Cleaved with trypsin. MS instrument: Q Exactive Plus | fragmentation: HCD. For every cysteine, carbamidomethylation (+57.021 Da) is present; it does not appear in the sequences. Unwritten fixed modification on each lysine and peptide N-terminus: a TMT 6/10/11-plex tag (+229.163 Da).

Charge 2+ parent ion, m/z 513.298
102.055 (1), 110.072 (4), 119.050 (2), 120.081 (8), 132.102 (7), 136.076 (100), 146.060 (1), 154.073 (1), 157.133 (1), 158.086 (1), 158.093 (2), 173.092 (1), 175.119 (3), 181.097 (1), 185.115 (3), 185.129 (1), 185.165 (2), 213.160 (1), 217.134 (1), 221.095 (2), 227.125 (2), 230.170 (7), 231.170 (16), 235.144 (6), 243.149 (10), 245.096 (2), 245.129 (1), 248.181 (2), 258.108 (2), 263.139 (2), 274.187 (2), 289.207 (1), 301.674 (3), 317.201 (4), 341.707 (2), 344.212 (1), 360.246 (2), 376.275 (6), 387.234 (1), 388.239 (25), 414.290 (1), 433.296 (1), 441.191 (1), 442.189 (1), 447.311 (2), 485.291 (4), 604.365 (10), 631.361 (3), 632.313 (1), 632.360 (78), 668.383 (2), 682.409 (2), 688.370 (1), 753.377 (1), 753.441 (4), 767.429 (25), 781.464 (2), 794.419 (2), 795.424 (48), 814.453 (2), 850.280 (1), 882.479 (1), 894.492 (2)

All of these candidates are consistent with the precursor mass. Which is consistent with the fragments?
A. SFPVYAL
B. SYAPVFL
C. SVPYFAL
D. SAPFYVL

Best fit: D
Number of matched b and y ions: 3 for A, 3 for B, 3 for C and 8 for D.

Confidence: 0.98
Annotation: immonium F (120.081); y1 (132.102); immonium Y (136.076); y2-H2O (213.160); int(PF-CO) (217.134); cleaved tag (230.170); y2 (231.170); int(YV-CO) (235.144); int(PF) (245.129); int(YV) (263.139); a1 (289.207); b1 (317.201); a2 (360.246); b2 (388.239); b3 (485.291); a4 (604.365); b4 (632.360); a5 (767.429); b5 (795.424); b6 (894.492)